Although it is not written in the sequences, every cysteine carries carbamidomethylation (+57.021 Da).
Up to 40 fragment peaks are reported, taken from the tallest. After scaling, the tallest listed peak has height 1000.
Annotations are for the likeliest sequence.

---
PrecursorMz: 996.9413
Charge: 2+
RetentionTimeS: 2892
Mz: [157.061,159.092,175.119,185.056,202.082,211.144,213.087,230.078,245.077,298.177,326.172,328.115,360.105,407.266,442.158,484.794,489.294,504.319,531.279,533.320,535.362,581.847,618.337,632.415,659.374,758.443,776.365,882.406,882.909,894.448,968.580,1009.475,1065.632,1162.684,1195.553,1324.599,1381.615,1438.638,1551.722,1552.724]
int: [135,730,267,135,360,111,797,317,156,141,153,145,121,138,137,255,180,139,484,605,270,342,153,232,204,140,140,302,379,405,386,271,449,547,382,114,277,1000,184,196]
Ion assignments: 175.119 is y1, 489.294 is y3, 618.337 is y4, 894.448 is y6, 1009.475 is y7, 1195.553 is y8, 1324.599 is y9, 1381.615 is y10, 1438.638 is y11, 1551.722 is y12, 776.365 is y12++, 882.406 is y14++, 230.078 is b2, 442.158 is b4, 202.082 is a2, 213.087 is DP internal, 326.172 is PDI internal, 328.115 is DPD internal, 159.092 is W immonium, 882.909 is y14++ M+1, 1552.724 is y12 M+1
Possible sequences:
  NDPDIGGEWDFEEWKR, 0.99
Mass error: +1.5 ppm; Intensity explained: 58%; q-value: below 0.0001; Precursor neutral mass: 1991.868 Da

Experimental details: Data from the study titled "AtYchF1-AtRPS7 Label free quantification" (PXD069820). Biological source: Arabidopsis thaliana. Sample conditions: material: whole seedlings; time: 11 days old. The enzyme used for digestion was trypsin. Run on Orbitrap Fusion Lumos, fragmented with HCD.